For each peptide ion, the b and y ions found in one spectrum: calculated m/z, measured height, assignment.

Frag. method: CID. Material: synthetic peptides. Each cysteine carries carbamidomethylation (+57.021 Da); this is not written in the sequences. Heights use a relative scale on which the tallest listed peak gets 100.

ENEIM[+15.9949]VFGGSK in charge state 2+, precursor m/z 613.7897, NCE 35
741.360=100 <y7>
495.256=81 <y5>
594.325=68 <y6>
348.188=68 <y4>
854.444=31 <y8>
983.487=14 <y9>
732.323=10 <b6>
427.726=9 <y8^2+>
291.166=8 <y3>
373.135=8 <b3>
879.392=7 <b7>
492.247=6 <y9^2+>
486.219=6 <b4>
244.093=5 <b2>
234.145=4 <y2>
1080.467=4 <b10>
633.255=4 <b5>
549.268=2 <y10^2+>
993.435=2 <b9>
371.184=1 <y7^2+>
936.413=1 <b8>
248.132=1 <y5^2+>

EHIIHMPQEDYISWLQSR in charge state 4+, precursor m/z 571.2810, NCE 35
697.314=100 <b11^2+>
503.294=76 <y4>
753.856=73 <b12^2+>
631.638=71 <b15^3+>
390.210=61 <y3>
531.917=45 <b13^3+>
797.372=45 <b13^2+>
890.412=41 <b14^2+>
776.405=40 <y6>
689.373=31 <y5>
388.706=23 <y6^2+>
345.190=21 <y5^2+>
593.943=16 <b14^3+>
615.782=9 <b10^2+>
262.151=9 <y2>
493.747=8 <b8^2+>
674.324=8 <b16^3+>
718.358=7 <y17^3+>
703.335=6 <b17^3+>
445.248=5 <y7^2+>
252.150=4 <y4^2+>
465.212=4 <b11^3+>
558.269=3 <b9^2+>
584.293=3 <y9^2+>
946.954=3 <b15^2+>
630.336=3 <b5>
634.977=2 <y15^3+>
761.370=2 <y12^2+>
761.376=2 <b6>
380.193=2 <b3>
597.282=2 <y14^3+>
329.501=2 <b8^3+>
410.857=2 <b10^3+>
381.192=1 <b6^2+>
889.489=1 <y7>
195.608=1 <y3^2+>
267.109=1 <b2>
175.119=1 <y1>
648.815=1 <y10^2+>
247.142=1 <b4^2+>
858.429=1 <b7>
895.420=1 <y14^2+>
1054.499=1 <b17^2+>
1008.504=1 <y16^2+>
986.488=1 <b8>
254.464=1 <b6^3+>
1052.552=1 <y8>

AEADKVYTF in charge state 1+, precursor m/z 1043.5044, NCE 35
614.314=100 <b6>
777.378=83 <b7>
878.425=82 <b8>
515.246=21 <b5>
843.425=17 <y7>
657.361=12 <y5>
387.151=10 <b4>
772.388=8 <y6>
972.467=1 <y8>
529.266=1 <y4>

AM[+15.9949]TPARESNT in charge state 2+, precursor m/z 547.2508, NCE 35
487.722=100 <b9^2+>
488.217=100 <b5>
774.374=82 <y7>
875.422=48 <y8>
320.127=37 <b3>
219.080=24 <b2>
860.393=22 <b8>
644.318=16 <b6>
438.215=14 <y8^2+>
773.361=9 <b7>
450.183=8 <y4>
606.284=8 <y5>
321.140=4 <y3>
430.700=4 <b8^2+>
974.436=4 <b9>
234.108=2 <y2>
677.321=2 <y6>
417.180=1 <b4>
339.164=1 <y6^2+>
387.184=1 <b7^2+>

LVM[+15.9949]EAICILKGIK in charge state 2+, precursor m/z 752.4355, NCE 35
646.359=100 <y11^2+>
831.512=50 <y7>
944.596=43 <y8>
695.893=30 <y12^2+>
1015.633=29 <y9>
317.218=29 <y3>
946.474=27 <b8>
1357.758=24 <b12>
1144.676=23 <y10>
673.359=20 <b6>
671.481=19 <y6>
445.313=18 <y4>
622.841=18 <b11^2+>
560.275=18 <b5>
1059.558=17 <b9>
558.397=15 <y5>
833.390=14 <b7>
508.320=13 <y9^2+>
679.383=11 <b12^2+>
1244.674=9 <b11>
1291.711=9 <y11>
360.195=8 <b3>
489.238=7 <b4>
594.330=6 <b10^2+>
336.244=5 <y6^2+>
260.197=3 <y2>
416.260=3 <y7^2+>
1187.653=1 <b10>
213.160=1 <b2>

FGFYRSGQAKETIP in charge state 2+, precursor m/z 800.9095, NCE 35
743.378=100 <b13^2+>
1014.479=11 <b9>
671.330=6 <b5>
686.836=6 <b12^2+>
943.442=6 <b8>
636.312=6 <b11^2+>
815.383=5 <b7>
472.225=5 <b8^2+>
571.791=2 <b10^2+>
1142.574=2 <b10>
758.362=2 <b6>
1271.617=1 <b11>
352.166=1 <b3>
515.229=1 <b4>
727.375=1 <y13^2+>
698.865=1 <y12^2+>
587.340=1 <y5>
1372.664=1 <b12>
658.377=1 <y6>
625.330=1 <y11^2+>
459.245=1 <y4>
1485.749=1 <b13>
786.436=1 <y7>
422.232=1 <y8^2+>
930.489=1 <y9>
1086.590=1 <y10>
507.743=1 <b9^2+>
1249.654=1 <y11>
408.195=1 <b7^2+>
330.202=1 <y3>
843.457=1 <y8>
229.155=1 <y2>
1453.743=1 <y13>

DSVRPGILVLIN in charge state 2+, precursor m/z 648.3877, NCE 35
582.361=100 <b11^2+>
525.819=63 <b10^2+>
937.547=24 <b9>
1050.631=24 <b10>
469.277=11 <b9^2+>
838.478=9 <b8>
838.540=9 <y8>
612.310=9 <b6>
725.394=8 <b7>
571.381=7 <y5>
458.236=7 <b4>
458.297=7 <y4>
497.824=6 <y9^2+>
359.229=6 <y3>
1163.715=5 <b11>
246.145=5 <y2>
590.874=5 <y11^2+>
555.289=2 <b5>
547.358=2 <y10^2+>
994.641=2 <y9>
741.487=1 <y7>
684.465=1 <y6>
419.743=1 <b8^2+>
302.135=1 <b3>
1093.709=1 <y10>
203.066=1 <b2>
363.201=1 <b7^2+>

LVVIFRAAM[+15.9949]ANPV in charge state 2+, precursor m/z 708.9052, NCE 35
1202.671=100 <b11>
601.839=25 <b11^2+>
1088.629=25 <b10>
215.139=24 <y2>
870.556=19 <b8>
1017.591=18 <b9>
602.829=17 <y11^2+>
329.182=9 <y3>
547.254=8 <y5>
650.366=8 <b12^2+>
509.299=6 <b9^2+>
728.482=6 <b6>
992.498=5 <y9>
544.818=4 <b10^2+>
312.228=4 <b3>
400.219=4 <y4>
400.263=4 <b7^2+>
799.519=4 <b7>
1105.582=3 <y10>
845.430=3 <y8>
618.292=3 <y6>
689.329=3 <y7>
425.312=2 <b4>
572.381=2 <b5>
652.363=1 <y12^2+>
213.160=1 <b2>
553.295=1 <y10^2+>
435.782=1 <b8^2+>
1303.719=1 <y12>
423.219=1 <y8^2+>
1299.724=1 <b12>

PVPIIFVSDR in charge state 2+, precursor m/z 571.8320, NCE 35
946.536=100 <y8>
473.771=88 <y8^2+>
197.128=14 <b2>
623.315=8 <y5>
736.399=8 <y6>
520.349=5 <b5>
377.178=3 <y3>
476.246=3 <y4>
407.265=2 <b4>
766.486=2 <b7>
667.418=2 <b6>
523.306=2 <y9^2+>
853.518=1 <b8>
849.483=1 <y7>
290.146=1 <y2>
968.545=1 <b9>
294.181=1 <b3>
175.119=1 <y1>
425.245=1 <y7^2+>
1045.604=1 <y9>
312.161=1 <y5^2+>
368.703=1 <y6^2+>

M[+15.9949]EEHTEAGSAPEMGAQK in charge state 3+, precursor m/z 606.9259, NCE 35
760.366=100 <y7>
380.687=52 <y7^2+>
530.206=45 <b10^2+>
1059.405=17 <b10>
494.687=13 <b9^2+>
588.272=8 <y12^2+>
416.205=7 <y8^2+>
534.270=5 <y5>
831.403=4 <y8>
422.661=3 <b7^2+>
844.314=3 <b7>
451.171=3 <b8^2+>
988.368=3 <b9>
663.313=3 <y6>
403.230=3 <y4>
578.732=3 <b11^2+>
836.833=3 <b16^2+>
773.277=2 <b6>
901.336=2 <b8>
488.232=2 <y10^2+>
772.803=2 <b15^2+>
708.774=2 <b13^2+>
459.721=2 <y9^2+>
346.208=1 <y3>
523.750=1 <y11^2+>
975.456=1 <y10>
737.285=1 <b14^2+>
918.435=1 <y9>
277.085=1 <b2>
644.234=1 <b5>
387.142=1 <b6^2+>
836.368=1 <y16^2+>
406.128=1 <b3>
1046.494=1 <y11>
707.325=1 <y14^2+>
275.171=1 <y2>
638.796=1 <y13^2+>
332.160=1 <y6^2+>
322.621=1 <b5^2+>
202.119=1 <y4^2+>

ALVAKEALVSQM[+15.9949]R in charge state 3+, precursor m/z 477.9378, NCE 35
624.342=100 <y11^2+>
537.245=50 <y4>
448.284=33 <b9^2+>
796.493=25 <b8>
318.660=19 <y5^2+>
574.808=18 <y10^2+>
636.313=15 <y5>
269.126=13 <y4^2+>
450.213=12 <y3>
398.750=11 <b8^2+>
185.128=11 <b2>
895.561=7 <b9>
322.154=6 <y2>
683.409=6 <b7>
491.800=5 <b10^2+>
284.197=4 <b3>
555.830=4 <b11^2+>
375.202=3 <y6^2+>
539.290=3 <y9^2+>
355.234=3 <b4>
612.372=2 <b6>
629.347=2 <b12^2+>
483.329=1 <b5>
410.721=1 <y7^2+>
680.884=1 <y12^2+>
342.208=1 <b7^2+>
749.397=1 <y6>
175.119=1 <y1>
225.610=1 <y3^2+>
982.593=1 <b10>
306.689=1 <b6^2+>
820.435=1 <y7>
949.477=1 <y8>